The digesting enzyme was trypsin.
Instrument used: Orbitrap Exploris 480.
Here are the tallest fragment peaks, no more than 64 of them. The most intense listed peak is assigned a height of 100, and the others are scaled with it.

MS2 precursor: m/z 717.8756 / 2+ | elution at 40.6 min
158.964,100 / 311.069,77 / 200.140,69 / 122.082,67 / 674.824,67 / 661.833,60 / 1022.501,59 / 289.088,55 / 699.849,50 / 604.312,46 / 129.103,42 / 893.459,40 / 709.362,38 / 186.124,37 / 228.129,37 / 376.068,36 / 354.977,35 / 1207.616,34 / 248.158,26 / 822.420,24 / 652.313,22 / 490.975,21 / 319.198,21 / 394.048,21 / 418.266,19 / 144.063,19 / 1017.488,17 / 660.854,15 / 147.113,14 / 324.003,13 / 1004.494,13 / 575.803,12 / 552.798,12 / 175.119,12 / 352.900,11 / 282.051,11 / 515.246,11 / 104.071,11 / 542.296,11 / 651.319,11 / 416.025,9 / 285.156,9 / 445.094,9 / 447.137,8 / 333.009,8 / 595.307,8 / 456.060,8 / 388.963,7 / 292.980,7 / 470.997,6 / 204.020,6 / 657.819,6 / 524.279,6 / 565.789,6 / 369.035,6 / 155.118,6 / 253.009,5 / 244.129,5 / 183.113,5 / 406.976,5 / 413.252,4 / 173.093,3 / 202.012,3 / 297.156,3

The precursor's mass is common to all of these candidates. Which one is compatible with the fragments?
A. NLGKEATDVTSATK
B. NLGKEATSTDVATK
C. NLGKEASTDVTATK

Final answer: B, NLGKEATSTDVATK.

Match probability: 99%
Assigned peaks: {"129.10": "y1-H2O", "147.11": "y1", "200.14": "a2", "248.16": "y2", "285.16": "b3", "319.20": "y3", "413.25": "b4", "418.27": "y4", "524.28": "b5-H2O", "542.30": "b5", "575.80": "y11 2+", "595.31": "y12-H2O 2+", "604.31": "y12 2+", "660.85": "y13 2+", "709.36": "p-NH3 2+", "822.42": "y8", "893.46": "y9", "1004.49": "y10-H2O", "1017.49": "b10", "1022.50": "y10", "1207.62": "y12"}